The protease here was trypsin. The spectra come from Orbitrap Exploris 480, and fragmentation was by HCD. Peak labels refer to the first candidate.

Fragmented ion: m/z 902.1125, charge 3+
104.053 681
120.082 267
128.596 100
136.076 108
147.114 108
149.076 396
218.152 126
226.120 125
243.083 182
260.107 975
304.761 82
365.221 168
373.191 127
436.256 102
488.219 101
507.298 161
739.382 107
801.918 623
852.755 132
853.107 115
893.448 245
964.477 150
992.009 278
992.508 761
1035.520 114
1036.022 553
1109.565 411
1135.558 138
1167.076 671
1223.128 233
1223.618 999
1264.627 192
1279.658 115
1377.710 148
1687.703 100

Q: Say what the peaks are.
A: immonium M 104.053; immonium F 120.082; immonium Y 136.076; y1 147.114; y2 218.152; b2-17 243.083; b2 260.107; y3 365.221; b3 373.191; y4 436.256; b4 488.219; y5 507.298; y9 893.448; y10 964.477; y19^2 992.009; y20^2 1035.520; y23^2 1223.128; b11 1264.627

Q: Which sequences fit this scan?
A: MQLDFSPAFARYEAIAAEADAAFAK
Conf.: very high

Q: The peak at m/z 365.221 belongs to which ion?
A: The peak at m/z 365.221 is the ion y3, which here means the last 3 residues (FAK), charge 1+.

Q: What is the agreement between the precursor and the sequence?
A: The error is +5.7 ppm relative to the theoretical m/z of 902.1074.

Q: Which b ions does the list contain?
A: b2, b3, b4 and b11.